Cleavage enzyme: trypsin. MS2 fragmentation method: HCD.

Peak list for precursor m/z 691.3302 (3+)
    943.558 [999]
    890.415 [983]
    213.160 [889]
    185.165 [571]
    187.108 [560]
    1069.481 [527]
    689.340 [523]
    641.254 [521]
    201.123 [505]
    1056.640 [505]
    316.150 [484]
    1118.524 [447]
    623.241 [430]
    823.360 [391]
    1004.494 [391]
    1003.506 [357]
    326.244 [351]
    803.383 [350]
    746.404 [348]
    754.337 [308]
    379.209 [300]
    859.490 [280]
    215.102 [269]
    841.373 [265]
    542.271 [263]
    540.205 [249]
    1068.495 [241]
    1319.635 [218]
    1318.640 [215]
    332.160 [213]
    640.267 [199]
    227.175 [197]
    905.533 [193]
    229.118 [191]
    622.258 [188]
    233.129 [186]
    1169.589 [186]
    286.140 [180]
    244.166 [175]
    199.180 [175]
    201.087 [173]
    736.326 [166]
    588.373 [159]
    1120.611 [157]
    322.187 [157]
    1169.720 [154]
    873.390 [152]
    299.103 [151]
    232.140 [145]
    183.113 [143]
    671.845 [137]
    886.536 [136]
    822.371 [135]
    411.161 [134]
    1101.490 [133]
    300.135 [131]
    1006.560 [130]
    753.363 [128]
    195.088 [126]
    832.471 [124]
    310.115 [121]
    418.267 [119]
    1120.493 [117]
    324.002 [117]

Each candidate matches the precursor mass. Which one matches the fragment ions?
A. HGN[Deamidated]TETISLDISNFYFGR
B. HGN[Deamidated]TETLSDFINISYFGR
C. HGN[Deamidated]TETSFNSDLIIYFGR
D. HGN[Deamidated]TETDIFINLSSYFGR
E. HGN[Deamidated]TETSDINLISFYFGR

Which one? A, HGN[Deamidated]TETISLDISNFYFGR. Count the b and y ions that match: 17 for A, 11 for B, 8 for C, 8 for D and 9 for E.

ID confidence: 98%
Identified fragments:
195.088: b2
232.140: y2
310.115: b3
316.150: internal SLD
379.209: y3
411.161: b4
540.205: b5
542.271: y4
623.241: b6-18
641.254: b6
689.340: y5
736.326: b7-18
754.337: b7
803.383: y6
823.360: b8-18
841.373: b8
873.390: y7-17
890.415: y7
1003.506: y8
1069.481: b10
1101.490: y9-17
1118.524: y9
1318.640: y11
1319.635: y11 isotope